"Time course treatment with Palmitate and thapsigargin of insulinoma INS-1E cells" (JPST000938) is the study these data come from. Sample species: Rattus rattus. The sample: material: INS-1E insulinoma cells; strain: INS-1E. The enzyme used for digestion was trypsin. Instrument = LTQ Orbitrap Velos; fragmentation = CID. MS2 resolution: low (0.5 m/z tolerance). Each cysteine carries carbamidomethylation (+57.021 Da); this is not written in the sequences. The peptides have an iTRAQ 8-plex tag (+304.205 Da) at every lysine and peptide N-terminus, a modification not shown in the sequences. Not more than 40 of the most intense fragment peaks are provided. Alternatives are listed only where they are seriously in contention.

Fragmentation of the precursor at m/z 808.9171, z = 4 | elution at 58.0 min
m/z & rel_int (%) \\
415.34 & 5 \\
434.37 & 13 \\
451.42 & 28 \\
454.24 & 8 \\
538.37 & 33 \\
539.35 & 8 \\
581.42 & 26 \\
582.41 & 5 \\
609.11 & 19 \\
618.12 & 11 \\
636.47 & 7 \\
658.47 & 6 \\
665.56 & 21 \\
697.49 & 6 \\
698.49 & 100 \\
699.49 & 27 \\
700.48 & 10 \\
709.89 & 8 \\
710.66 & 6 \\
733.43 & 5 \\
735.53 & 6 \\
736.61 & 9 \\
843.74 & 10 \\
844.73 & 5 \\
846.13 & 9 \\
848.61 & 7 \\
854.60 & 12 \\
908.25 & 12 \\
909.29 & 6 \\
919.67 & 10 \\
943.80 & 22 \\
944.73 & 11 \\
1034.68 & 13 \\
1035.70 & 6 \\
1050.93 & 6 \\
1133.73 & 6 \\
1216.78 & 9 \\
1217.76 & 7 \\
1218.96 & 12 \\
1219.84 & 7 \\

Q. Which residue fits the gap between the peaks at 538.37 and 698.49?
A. The distance between the peaks is 160.12, which fits the residue mass of cysteine (C) with carbamidomethylation, 160.03.

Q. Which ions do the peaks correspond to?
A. 434.37 is b1 | 451.42 is y1 | 538.37 is y2 | 539.35 is y2 isotope | 581.42 is b2 | 582.41 is b2 isotope | 618.12 is b9^2+ | 698.49 is y3 | 699.49 is y3 isotope | 735.53 is b4 | 736.61 is y10^2+ | 843.74 is y12^2+ | 848.61 is b5 | 854.60 is y5 | 908.25 is y13^2+ | 919.67 is b6 | 943.80 is y14^2+ | 1034.68 is b7 | 1035.70 is b7 isotope | 1133.73 is b8 | 1216.78 is b9-18 | 1217.76 is b9-18 isotope | 1218.96 is b20^2+

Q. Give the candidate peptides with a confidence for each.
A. EFPGLADVTIAEVDCTAERGVCSK - 99%

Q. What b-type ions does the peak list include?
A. b1, b2, b4, b5, b6, b7, b8, b9 and b20.

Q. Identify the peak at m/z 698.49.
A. The peak at m/z 698.49 is y3: the last 3 residues (CSK), charge 1+.

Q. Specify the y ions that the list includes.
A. y1, y2, y3, y5, y10, y12, y13 and y14.